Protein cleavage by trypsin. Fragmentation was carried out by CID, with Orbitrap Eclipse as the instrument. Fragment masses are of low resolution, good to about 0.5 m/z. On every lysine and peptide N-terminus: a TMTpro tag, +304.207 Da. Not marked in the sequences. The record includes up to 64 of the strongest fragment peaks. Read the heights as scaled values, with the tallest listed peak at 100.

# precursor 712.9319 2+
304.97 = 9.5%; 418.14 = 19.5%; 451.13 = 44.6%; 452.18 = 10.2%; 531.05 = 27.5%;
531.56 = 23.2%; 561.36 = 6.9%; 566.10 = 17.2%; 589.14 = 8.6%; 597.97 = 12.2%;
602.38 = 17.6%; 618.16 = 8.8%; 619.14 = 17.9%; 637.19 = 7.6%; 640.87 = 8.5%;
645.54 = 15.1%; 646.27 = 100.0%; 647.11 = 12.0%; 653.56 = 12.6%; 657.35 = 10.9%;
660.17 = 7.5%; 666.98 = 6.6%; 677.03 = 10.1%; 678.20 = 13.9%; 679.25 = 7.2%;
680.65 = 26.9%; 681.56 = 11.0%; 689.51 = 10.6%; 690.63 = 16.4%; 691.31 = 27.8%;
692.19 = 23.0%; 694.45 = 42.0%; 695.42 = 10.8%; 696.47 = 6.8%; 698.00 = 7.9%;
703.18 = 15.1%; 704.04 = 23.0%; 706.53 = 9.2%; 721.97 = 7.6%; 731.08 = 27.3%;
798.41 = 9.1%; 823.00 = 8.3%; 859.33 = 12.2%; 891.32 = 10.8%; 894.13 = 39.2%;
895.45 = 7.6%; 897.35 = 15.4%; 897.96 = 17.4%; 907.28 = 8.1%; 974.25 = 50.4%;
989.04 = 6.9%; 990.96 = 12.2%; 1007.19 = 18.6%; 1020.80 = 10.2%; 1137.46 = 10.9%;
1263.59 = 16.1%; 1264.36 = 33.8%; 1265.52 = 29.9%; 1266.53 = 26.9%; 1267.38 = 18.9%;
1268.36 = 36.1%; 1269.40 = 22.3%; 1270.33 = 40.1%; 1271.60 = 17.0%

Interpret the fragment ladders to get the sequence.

The neutral mass of the precursor (m/z 712.9319, 2+) is 1423.849 Da.

y series read C-terminus first; origin at water plus a proton (19.018):
y1 451.13: +432.11 = K(+304.21)
y2 566.10: +114.97 = D
y3 694.45: +128.35 = Q
y4 823.00: +128.55 = E
y5 894.13: +71.13 = A
y6 1007.19: +113.06 = L/I
Interval from the last y ion to the full peptide (MH+): 417.67 = L/I with the terminal +304.21

b ladder (N-terminus first), start = proton (1.007):
b1 418.14: +417.13 = L/I with the terminal +304.21
b2 531.05: +112.91 = L/I
b3 602.38: +71.33 = A
b4 731.08: +128.70 = E
b5 859.33: +128.25 = Q
b6 974.25: +114.92 = D
Gap from the last b ion to MH+ - H2O: 432.60 = K(+304.21)

The peptide assignment is LIAEQDK, for which the calculated mass is 1423.853 Da. Telling L from I takes more than these masses.

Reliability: 99%
Ions assigned:
* 974.25 = b6
* 451.13 = y1
* 694.45 = y3
* 894.13 = y5
* 531.05 = b2
* 731.08 = b4
* 704.04 = prec-H2O²⁺
* 418.14 = b1
* 1007.19 = y6
* 602.38 = b3
* 566.10 = y2
* 859.33 = b5
* 695.42 = y3+i
* 452.18 = y1+i
* 823.00 = y4